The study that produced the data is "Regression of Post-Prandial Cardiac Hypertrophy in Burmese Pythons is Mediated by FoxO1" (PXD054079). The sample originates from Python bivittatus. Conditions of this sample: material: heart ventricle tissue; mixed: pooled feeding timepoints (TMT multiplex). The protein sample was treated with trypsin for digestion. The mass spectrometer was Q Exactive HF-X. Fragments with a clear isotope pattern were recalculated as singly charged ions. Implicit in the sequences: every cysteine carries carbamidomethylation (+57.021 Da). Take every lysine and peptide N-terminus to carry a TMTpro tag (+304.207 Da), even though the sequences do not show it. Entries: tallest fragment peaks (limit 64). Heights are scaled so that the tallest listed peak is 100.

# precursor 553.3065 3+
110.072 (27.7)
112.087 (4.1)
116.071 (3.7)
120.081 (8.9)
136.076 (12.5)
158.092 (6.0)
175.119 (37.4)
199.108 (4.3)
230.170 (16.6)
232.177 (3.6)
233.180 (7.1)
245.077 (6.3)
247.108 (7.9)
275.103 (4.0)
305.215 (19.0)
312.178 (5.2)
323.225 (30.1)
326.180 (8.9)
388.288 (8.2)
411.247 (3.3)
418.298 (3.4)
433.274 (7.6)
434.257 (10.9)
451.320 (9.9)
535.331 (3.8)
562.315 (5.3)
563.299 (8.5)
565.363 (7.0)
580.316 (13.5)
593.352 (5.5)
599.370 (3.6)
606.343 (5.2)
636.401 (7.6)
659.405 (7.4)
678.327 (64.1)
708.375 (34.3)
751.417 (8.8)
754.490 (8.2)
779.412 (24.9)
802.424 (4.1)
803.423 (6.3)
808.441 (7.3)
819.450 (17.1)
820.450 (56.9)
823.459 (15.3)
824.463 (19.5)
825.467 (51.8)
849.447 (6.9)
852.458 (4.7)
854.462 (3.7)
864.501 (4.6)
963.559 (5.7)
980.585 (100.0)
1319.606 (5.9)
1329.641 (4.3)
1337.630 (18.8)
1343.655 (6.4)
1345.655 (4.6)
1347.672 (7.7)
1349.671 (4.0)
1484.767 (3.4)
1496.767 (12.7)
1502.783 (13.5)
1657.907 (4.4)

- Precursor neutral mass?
  Applying (m/z − 1.00728) × 3 yields 1656.898 Da.

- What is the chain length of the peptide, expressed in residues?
  Number of residues: 8.

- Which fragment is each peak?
  175.12 -> y1; 754.49 -> y3; 980.59 -> y5; 434.26 -> b1; 563.30 -> b2; 678.33 -> b3; 158.09 -> y1-NH3; 963.56 -> y5-NH3; 1657.91 -> precursor; 659.41 -> internal-PEK; 112.09 -> Imm-R-NH3; 120.08 -> Imm-F; 305.22 -> tag ion

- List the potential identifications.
  1. EEDPEKFR, 0.98

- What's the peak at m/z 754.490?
  The ion y3 accounts for m/z 754.490: the last 3 residues (KFR), charge 1+.